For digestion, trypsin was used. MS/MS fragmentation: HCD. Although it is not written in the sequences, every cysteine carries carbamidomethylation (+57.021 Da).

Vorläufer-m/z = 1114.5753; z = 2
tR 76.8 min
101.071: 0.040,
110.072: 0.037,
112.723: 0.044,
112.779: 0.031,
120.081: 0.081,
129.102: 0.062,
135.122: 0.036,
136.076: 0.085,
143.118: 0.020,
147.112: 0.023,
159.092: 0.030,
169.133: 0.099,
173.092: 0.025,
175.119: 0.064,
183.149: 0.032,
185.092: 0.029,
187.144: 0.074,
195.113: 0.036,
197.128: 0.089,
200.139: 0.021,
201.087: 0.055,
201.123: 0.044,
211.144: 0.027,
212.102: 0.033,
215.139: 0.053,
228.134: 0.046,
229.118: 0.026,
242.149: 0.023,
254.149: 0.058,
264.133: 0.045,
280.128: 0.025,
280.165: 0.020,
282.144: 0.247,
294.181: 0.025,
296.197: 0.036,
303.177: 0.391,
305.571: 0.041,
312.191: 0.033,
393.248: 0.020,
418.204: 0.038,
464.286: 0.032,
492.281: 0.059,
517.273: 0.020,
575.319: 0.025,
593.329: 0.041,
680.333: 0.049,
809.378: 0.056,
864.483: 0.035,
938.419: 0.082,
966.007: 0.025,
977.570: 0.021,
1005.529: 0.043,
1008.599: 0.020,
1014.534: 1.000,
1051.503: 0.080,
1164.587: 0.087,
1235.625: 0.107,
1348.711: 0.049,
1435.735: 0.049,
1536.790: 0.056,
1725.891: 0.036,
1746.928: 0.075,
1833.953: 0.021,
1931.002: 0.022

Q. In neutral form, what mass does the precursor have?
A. The calculation (m/z − 1.00728) × 2 returns 2227.136 Da.

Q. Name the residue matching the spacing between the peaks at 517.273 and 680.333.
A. For a gap of 163.060, the match is tyrosine (Y), with residue mass 163.063.

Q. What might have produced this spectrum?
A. EAPPSPLTSLALLEEYVDQR, 99%

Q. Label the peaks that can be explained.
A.
* 175.12 = y1
* 303.18 = y2
* 418.20 = y3
* 517.27 = y4
* 680.33 = y5
* 809.38 = y6
* 938.42 = y7
* 1051.50 = y8
* 1164.59 = y9
* 1235.63 = y10
* 1348.71 = y11
* 1435.74 = y12
* 1536.79 = y13
* 1746.93 = y15
* 1833.95 = y16
* 1931.00 = y17
* 966.01 = y17++
* 1014.53 = y18++
* 201.09 = b2
* 1005.53 = y18-H2O++
* 280.13 = b3-H2O
* 173.09 = a2
* 183.15 = internal PL-CO
* 185.09 = internal PS
* 187.14 = internal LT-CO
* 195.11 = internal PP
* 197.13 = internal LT-H2O
* 201.12 = internal SL
* 211.14 = internal PL
* 215.14 = internal LT
* 264.13 = internal PPS-H2O
* 282.14 = internal PPS
* 294.18 = internal PLT-H2O
* 312.19 = internal PLT
* 492.28 = internal PPSPL
* 593.33 = internal PPSPLT
* 101.07 = Imm-Q
* 136.08 = Imm-Y

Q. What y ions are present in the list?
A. y1, y2, y3, y4, y5, y6, y7, y8, y9, y10, y11, y12, y13, y15, y16, y17 and y18.

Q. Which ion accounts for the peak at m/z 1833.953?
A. The ion at m/z 1833.953 is y16, corresponding to the last 16 residues (SPLTSLALLEEYVDQR), charge 1+.

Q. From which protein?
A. EMILIN-3 (Emilin3, P59900), residues 281 to 300.

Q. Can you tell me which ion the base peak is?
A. The peak at m/z 1014.534 is assigned to y18++, which represents the last 18 residues (PPSPLTSLALLEEYVDQR), charge 2+.